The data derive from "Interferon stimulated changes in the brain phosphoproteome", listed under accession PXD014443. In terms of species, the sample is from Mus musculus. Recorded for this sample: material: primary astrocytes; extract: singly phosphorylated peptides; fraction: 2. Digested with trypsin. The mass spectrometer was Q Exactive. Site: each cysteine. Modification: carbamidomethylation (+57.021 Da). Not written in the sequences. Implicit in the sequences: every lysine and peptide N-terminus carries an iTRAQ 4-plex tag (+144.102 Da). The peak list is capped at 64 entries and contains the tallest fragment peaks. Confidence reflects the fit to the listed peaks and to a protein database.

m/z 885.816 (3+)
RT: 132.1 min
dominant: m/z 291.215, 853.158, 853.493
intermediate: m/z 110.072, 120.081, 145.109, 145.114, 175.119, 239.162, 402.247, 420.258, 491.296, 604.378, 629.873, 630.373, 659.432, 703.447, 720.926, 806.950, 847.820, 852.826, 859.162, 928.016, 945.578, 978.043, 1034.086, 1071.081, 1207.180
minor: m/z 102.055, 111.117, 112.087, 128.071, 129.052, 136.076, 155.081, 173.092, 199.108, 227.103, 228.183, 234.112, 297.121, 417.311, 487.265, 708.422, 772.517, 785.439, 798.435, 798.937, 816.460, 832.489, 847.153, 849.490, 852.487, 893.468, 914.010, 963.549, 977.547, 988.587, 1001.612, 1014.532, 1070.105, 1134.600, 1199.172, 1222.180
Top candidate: KLELSENRIS[+79.9663]GDLEVLAEK (confidence 0.99)
Theoretical neutral mass: 2654.4257 Da; Bonds covered: 12 of 18; Precursor neutral mass: 2654.426 Da; Stretches of unproven order: L2-E3, S5-E6, N7-R8, I9-D12
Peak identities:
imm E: 102.06
imm R-NH3: 112.09
tag ion: 145.11
y1: 291.22
y2-H2O: 402.25
b1: 417.31
y2: 420.26
y3: 491.30
y4: 604.38
b8++: 629.87
b8++ 13C: 630.37
b3: 659.43
y5: 703.45
b10-H3PO4++: 720.93
b4: 772.52
y13-H3PO4++: 785.44
b12-H3PO4++: 806.95
y6: 832.49
prec-H3PO4+++: 853.16
prec-H3PO4+++ 13C: 853.49
y15-H3PO4++: 893.47
b14-H3PO4++: 928.02
y7: 945.58
b15-H3PO4++: 977.55
b6: 988.59
y17-H3PO4++: 1014.53
b16-H3PO4++: 1034.09
y18-H3PO4++: 1071.08